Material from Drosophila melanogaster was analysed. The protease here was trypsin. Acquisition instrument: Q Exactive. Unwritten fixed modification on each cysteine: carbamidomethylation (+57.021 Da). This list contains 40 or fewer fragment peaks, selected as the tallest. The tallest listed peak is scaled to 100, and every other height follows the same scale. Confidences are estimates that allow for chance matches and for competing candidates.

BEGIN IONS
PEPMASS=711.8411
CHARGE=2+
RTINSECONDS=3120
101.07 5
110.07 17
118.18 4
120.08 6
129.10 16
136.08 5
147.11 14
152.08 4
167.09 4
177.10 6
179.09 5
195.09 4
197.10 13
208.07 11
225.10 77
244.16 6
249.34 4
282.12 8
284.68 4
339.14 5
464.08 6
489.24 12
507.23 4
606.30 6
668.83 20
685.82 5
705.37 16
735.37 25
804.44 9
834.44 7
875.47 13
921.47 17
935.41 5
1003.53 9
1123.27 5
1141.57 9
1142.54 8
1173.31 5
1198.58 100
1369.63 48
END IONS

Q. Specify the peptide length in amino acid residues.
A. It has 14 residues.

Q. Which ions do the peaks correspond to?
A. imm(H) = 110.07, imm(F) = 120.08, imm(Y) = 136.08, HG-CO internal = 167.09, HG internal = 195.09, a2 = 197.10, b2 = 225.10, b3 = 282.12, b4 = 339.14, y5 = 489.24, y7 = 735.37, y8 = 834.44, y9 = 921.47, y11 = 1141.57, y12 = 1198.58

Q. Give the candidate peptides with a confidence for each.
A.
* SHGGYSVFVGAGER, 99%